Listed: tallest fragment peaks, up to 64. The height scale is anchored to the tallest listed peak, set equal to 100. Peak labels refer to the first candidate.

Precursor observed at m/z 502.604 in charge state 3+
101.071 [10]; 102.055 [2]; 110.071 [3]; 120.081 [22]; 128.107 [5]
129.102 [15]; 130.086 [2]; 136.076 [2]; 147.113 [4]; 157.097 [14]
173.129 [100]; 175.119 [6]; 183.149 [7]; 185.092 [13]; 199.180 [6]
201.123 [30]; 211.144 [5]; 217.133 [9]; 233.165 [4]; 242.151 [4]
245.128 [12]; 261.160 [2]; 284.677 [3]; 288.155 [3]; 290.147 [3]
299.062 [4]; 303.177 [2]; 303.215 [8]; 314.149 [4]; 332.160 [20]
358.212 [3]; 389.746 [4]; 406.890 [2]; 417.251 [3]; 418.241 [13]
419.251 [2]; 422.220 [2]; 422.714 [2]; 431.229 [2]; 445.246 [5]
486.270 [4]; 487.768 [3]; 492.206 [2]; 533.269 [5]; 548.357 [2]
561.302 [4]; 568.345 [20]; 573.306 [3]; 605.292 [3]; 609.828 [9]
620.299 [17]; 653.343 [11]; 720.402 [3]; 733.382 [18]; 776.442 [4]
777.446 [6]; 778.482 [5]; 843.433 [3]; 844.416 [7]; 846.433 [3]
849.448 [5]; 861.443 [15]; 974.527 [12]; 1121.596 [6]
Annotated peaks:
* 101.071 = immonium Q
* 120.081 = immonium F
* 129.102 = y1-H2O
* 130.086 = y1-NH3
* 147.113 = y1
* 157.097 = int(SP-CO)
* 173.129 = a2
* 185.092 = int(SP)
* 201.123 = b2
* 217.133 = int(PF-CO)
* 233.165 = int(FL-CO)
* 242.151 = int(LQ)
* 245.128 = int(PF)
* 261.160 = int(FL)
* 288.155 = b3
* 303.215 = y2
* 314.149 = int(SPF-H2O)
* 332.160 = int(SPF)
* 358.212 = int(PFL)
* 406.890 = y10^3
* 418.241 = y3
* 422.220 = y7-H2O^2
* 422.714 = y7-NH3^2
* 431.229 = y7^2
* 445.246 = int(SPFL)
* 486.270 = int(PFLQ)
* 487.768 = y8^2
* 533.269 = y4
* 561.302 = y9^2
* 609.828 = y10^2
* 620.299 = y5
* 653.343 = y11^2
* 733.382 = y6
* 843.433 = y7-H2O
* 844.416 = y7-NH3
* 861.443 = y7
* 974.527 = y8
* 1121.596 = y9
Proposed sequence: TVSPFLQLSDDRK
Conf.: 99%
Formula: C66H108N18O22
Monoisotopic mass: 1504.7886 Da
Intensity explained: 78%
Bonds covered: 11 of 12
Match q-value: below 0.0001
Species: Homo sapiens
Order not shown by the fragments: T1-V2

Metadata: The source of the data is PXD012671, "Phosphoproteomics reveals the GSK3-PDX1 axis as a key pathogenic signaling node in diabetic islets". The study's record names Homo sapiens and Mus musculus. Sample details: material: pancreatic islets. Cleaved with trypsin. Peptides were fragmented with HCD and the spectra were recorded on Q Exactive.